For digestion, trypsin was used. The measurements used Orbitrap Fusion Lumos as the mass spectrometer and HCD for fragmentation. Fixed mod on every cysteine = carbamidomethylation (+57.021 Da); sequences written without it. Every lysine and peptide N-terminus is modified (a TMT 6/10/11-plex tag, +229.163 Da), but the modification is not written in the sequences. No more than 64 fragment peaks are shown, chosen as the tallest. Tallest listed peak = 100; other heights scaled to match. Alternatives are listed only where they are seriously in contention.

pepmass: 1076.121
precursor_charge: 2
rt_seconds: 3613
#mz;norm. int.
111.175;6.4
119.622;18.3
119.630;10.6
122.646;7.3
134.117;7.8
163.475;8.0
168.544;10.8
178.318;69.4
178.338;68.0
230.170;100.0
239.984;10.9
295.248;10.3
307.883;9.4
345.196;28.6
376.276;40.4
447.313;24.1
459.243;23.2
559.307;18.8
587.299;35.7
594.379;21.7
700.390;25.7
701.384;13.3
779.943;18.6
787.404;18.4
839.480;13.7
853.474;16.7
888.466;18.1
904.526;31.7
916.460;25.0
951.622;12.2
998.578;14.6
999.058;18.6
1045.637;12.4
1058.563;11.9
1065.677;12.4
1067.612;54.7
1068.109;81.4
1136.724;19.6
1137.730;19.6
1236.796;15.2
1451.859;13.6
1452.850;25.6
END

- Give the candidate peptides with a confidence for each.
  {"DNQLSEVANKFAK": 0.99}

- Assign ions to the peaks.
  230.170 (whole tag), 345.196 (b1), 376.276 (y1), 447.313 (y2), 459.243 (b2), 559.307 (a3), 587.299 (b3), 594.379 (y3), 700.390 (b4), 787.404 (b5), 888.466 (a6), 916.460 (b6), 951.622 (y4), 1065.677 (y5), 1067.612 (precursor-NH3^2), 1068.109 (precursor-NH3^2 13C), 1136.724 (y6), 1137.730 (y6 13C), 1451.859 (y9)

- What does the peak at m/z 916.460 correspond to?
  m/z 916.460 = b6; the first 6 residues (DNQLSE), charge 1+.

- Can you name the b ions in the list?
  b1, b2, b3, b4, b5 and b6.

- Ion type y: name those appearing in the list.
  y1, y2, y3, y4, y5, y6 and y9.

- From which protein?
  Nucleolar and coiled-body phosphoprotein 1 (NOLC1, Q14978), residues 24 to 36.